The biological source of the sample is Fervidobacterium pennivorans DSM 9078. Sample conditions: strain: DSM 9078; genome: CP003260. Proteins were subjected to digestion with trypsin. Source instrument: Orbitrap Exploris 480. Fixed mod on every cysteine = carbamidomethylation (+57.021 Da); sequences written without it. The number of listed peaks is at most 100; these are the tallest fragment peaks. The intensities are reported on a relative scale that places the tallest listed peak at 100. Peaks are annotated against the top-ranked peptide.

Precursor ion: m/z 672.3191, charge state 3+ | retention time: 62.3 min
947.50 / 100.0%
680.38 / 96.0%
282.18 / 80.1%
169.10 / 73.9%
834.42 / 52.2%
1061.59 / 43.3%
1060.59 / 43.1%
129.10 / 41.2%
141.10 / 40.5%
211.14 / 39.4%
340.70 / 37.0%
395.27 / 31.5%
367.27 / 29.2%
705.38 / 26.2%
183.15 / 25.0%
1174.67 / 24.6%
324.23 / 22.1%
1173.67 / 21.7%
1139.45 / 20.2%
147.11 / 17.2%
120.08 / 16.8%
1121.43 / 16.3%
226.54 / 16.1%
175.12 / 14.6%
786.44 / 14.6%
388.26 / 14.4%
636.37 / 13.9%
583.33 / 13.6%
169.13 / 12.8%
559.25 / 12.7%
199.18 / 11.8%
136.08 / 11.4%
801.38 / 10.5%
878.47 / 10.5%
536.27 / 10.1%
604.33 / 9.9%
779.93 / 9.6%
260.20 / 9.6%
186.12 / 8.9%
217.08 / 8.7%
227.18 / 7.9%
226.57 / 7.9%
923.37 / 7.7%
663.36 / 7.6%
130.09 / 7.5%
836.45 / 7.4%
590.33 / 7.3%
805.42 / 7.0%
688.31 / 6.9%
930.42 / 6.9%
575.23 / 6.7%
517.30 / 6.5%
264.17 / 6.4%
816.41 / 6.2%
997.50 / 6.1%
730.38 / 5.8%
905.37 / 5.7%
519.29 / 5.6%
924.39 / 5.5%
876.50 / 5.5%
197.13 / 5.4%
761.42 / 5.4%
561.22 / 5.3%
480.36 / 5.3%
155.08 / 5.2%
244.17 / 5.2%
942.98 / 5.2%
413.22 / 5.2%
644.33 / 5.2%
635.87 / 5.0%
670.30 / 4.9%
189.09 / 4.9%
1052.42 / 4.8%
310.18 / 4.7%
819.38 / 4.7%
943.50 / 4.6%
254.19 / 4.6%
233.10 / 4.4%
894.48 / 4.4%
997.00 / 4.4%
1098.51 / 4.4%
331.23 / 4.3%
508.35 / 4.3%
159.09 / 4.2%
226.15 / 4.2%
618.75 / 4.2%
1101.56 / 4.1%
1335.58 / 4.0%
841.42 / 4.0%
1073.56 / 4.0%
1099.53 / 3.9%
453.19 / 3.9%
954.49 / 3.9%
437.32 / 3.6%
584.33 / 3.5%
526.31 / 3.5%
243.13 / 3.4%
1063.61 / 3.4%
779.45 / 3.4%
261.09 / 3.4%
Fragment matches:
mz,ion
175.12,y1
526.31,y4
583.33,y5
680.38,y6
340.70,y6++
779.45,y7
876.50,y8
217.08,b2
1052.42,b9
1139.45,b10
618.75,b11++
1335.58,b12
663.36,y6-NH3
1121.43,b10-H2O
561.22,b10-H2O++
189.09,a2
Candidate: TDPLHEDEDSPVPGLTHR
Confidence: strong, 90%
Modifications: none
Molecular formula: C85H131N25O32
Calculated monoisotopic mass: 2013.9392 Da
Backbone bonds with an ion: 8 of 17
Protein: L-lysine 2,3-aminomutase (Ferpe_0541, H9UAY6)
Location: 97-114
Organism: Fervidobacterium pennivorans
Neutral mass: 2013.935 Da
Termini: one end was not made by the enzyme